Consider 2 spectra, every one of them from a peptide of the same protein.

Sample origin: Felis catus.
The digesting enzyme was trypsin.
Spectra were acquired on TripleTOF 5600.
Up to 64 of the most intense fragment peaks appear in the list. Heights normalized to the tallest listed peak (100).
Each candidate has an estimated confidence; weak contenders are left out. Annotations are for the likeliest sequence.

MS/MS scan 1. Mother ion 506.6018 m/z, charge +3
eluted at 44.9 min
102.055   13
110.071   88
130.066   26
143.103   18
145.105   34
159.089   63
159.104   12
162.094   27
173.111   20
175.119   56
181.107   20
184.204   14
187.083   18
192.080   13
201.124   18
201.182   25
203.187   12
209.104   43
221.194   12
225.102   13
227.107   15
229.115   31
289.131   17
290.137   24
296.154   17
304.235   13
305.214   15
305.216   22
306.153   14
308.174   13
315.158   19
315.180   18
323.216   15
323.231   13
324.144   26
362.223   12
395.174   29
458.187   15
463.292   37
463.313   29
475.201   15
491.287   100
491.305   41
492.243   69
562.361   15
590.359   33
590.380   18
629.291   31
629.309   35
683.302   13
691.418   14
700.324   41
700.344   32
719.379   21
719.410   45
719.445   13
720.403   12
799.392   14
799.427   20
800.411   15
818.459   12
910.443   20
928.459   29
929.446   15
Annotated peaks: y1+ (175.119), y3+ (492.243), y4+ (629.291), y4++ (315.158), y5+ (700.344), y6+ (799.392), y7+ (928.459), b1+ (491.287), b2+ (590.359), b3+ (719.410), b4+ (818.459), y2-NH3+ (289.131), y5-NH3+ (683.302), y7-H2O+ (910.443), a1+ (463.292), a2+ (562.361), a3+ (691.418), int AH-CO (181.107), int AH (209.104), int VAH (308.174), int HW (324.144), imm(E) (102.055), imm(H) (110.071), imm(W) (159.089), cleaved tag (305.214)
Candidate: [iTRAQ8plex]-WVEVAHWMR (confidence 99%)

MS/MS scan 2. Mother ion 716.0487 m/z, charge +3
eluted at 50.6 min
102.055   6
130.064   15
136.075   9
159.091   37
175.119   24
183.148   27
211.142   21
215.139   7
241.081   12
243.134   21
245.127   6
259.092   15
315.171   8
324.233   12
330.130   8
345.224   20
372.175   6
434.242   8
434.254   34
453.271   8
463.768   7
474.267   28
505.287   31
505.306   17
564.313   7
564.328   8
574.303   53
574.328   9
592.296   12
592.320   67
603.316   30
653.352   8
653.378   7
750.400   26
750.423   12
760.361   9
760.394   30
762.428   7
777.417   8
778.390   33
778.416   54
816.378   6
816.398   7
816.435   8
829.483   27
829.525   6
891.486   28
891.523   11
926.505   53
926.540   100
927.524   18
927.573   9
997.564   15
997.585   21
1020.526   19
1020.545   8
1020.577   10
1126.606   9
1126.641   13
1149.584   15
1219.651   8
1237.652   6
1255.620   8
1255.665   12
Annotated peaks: y1+ (175.119), y3+ (345.224), y4+ (474.267), y5+ (603.316), y7+ (829.483), y8+ (926.540), y8++ (463.768), y9+ (997.564), y10+ (1126.606), y11+ (1255.665), b1+ (434.254), b2+ (505.287), b3+ (592.320), b5+ (891.486), b6+ (1020.526), b7+ (1149.584), y11-H2O+ (1237.652), b3-H2O+ (574.303), b4-H2O+ (760.394), a3+ (564.328), int PL-CO (183.148), int PL (211.142), int LE-CO (215.139), int EE-H2O (241.081), int LE (243.134), int EE (259.092), int EEA (330.130), int LEE (372.175), int PLLE (453.271), int PLLEEA (653.352), imm(E) (102.055), imm(W) (159.091)
Candidate: [iTRAQ8plex]-EASWLEEAPLLEEAVR (confidence 99%)

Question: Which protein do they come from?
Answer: Anion exchange protein (SLC4A1, A0ABI7ZBZ1).

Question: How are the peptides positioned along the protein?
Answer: WVEVAHWMR (111-119), EASWLEEAPLLEEAVR (286-301).

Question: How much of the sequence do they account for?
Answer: Sequence coverage is 3% (25 of 960 residues).